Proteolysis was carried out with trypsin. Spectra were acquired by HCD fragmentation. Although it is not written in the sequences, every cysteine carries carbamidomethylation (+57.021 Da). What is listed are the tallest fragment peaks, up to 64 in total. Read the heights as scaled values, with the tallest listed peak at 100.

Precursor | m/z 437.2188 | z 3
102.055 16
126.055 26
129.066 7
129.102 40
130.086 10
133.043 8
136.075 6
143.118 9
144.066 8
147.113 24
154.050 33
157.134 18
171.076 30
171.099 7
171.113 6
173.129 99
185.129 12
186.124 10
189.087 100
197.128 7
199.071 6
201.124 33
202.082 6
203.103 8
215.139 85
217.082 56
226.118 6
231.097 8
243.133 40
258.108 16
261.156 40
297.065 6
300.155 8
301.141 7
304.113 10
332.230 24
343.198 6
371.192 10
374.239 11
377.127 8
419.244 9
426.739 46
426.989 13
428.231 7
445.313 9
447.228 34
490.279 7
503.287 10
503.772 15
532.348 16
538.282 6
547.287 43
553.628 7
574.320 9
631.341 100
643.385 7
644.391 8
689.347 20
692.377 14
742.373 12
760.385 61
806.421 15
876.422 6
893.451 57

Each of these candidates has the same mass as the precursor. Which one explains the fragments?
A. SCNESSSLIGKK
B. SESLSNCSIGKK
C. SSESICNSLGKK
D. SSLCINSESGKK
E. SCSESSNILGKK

Candidate B. Matching the b and y ions to the spectrum gives 3 for A, 12 for B, 7 for C, 2 for D and 3 for E.

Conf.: secure
Interpreted peaks:
- y1, 147.11
- y3, 332.23
- y4, 445.31
- y5, 532.35
- y6, 692.38
- y7, 806.42
- y8, 893.45
- y8(2+), 447.23
- y9(2+), 503.77
- y10(2+), 547.29
- b2, 217.08
- b3, 304.11
- y1-H2O, 129.10
- y1-NH3, 130.09
- y8-NH3, 876.42
- y10-H2O(2+), 538.28
- b2-H2O, 199.07
- a2, 189.09
- imm E, 102.06
- imm C(cam), 133.04